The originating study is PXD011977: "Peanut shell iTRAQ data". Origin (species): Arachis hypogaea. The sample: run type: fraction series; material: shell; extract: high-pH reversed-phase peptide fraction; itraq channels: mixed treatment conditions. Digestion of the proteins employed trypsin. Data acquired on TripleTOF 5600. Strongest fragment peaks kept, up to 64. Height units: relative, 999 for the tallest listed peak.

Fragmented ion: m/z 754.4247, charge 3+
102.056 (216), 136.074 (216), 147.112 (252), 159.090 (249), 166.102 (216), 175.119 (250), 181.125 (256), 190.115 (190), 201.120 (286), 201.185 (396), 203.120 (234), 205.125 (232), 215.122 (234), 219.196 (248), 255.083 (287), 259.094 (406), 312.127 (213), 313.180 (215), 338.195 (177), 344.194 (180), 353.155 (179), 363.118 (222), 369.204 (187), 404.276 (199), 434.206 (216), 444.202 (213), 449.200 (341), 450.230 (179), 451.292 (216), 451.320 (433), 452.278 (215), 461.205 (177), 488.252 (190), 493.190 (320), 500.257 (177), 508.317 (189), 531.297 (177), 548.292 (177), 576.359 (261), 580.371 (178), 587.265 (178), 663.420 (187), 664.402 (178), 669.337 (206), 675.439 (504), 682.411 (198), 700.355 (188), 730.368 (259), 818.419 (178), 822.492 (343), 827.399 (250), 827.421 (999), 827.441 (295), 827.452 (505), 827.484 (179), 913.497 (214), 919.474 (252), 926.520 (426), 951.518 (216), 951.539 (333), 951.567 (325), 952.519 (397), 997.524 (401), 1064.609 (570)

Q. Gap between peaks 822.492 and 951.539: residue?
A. Gap 129.047: glutamate (E), residue mass 129.043.

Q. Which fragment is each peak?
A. y1 +R (175.119), y4 +QGQ (488.252), y6 +LE (730.368), y7 +P (827.441), y8 +V (926.520), y9 +A (997.524), b1 +(+304.21)-V (404.276), b3 +TA (576.359), b4 +V (675.439), b5 +F (822.492), b6 +E (951.539), b7 +L (1064.609)

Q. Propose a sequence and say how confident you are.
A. (+304.21)-VTAVFELISAVPLEQGQR
How sure: near certain